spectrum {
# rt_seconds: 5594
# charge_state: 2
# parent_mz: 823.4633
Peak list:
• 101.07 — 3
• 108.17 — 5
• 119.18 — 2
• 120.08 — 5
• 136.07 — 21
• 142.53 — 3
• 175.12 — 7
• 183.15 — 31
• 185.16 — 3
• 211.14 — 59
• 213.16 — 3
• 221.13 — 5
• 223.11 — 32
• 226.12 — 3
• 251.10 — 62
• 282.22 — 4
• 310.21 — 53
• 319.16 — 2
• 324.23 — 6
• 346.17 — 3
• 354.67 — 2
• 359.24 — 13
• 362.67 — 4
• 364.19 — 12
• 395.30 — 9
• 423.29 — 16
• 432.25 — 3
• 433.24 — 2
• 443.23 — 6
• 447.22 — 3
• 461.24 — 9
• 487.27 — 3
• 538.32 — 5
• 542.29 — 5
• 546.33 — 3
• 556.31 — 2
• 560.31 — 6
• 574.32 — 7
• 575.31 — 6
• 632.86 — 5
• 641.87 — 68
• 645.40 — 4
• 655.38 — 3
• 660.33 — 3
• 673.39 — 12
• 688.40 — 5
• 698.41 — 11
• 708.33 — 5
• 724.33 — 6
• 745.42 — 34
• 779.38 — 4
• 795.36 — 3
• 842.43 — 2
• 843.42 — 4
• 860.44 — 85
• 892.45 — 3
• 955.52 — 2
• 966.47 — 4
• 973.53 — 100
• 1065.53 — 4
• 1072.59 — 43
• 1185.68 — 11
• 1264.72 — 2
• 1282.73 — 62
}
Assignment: SYLPLVIN[Deamidated]GITDAIR
Confidence in the match: 99%
Other contenders: none in contention
Chemical formula: C75H124N18O23
Calculated monoisotopic mass: 1644.9087 Da
Precursor mass error: +2.0 ppm
Matched intensity: 89%
Cleavages seen: 11 of 14
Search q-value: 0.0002
Species: Marchantia polymorpha
Observed mass: 1644.912 Da
Residues whose order the peaks leave open: S1-Y2, T11-D12, A13-I14
Fragment annotation: {"y9": 973.53, "y8": 860.44, "y12++": 641.87, "y12": 1282.73, "b2": 251.10, "internal LP": 211.14, "internal PLV": 310.21, "y10": 1072.59, "y7": 745.42, "a2": 223.11, "internal LP-CO": 183.15, "immonium Y": 136.07, "internal LPLV": 423.29, "y3": 359.24, "b6": 673.39, "b3": 364.19, "y13++": 698.41, "y11": 1185.68, "b4": 461.24, "y1": 175.12, "b5": 574.32, "y5": 575.31, "b4-H2O": 443.23, "internal LPL": 324.23, "internal PLVIN[Deamidated]": 538.32, "y6": 688.40, "y12-H2O++": 632.86, "a6": 645.40, "y8-NH3": 843.42, "internal LV-CO": 185.16, "internal LV": 213.16, "b6-H2O": 655.38, "b3-H2O": 346.17, "y9++": 487.27, "a4": 433.24, "b5-H2O": 556.31, "y9-H2O": 955.52, "y12-H2O": 1264.72, "y8-H2O": 842.43}

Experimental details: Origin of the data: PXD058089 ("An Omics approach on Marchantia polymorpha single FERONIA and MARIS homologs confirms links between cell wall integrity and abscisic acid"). The material is from Marchantia polymorpha. Sample details: run type: fraction series; material: thallus with rhizoids; pooled conditions: Tak-1, Tak-2, Mpfer-1, Mpmri-1; extract: strong cation exchange fractionation; fraction: SCX fraction 6. The enzyme used for digestion was trypsin. Tandem mass spectra were obtained on Q Exactive Plus by means of HCD fragmentation.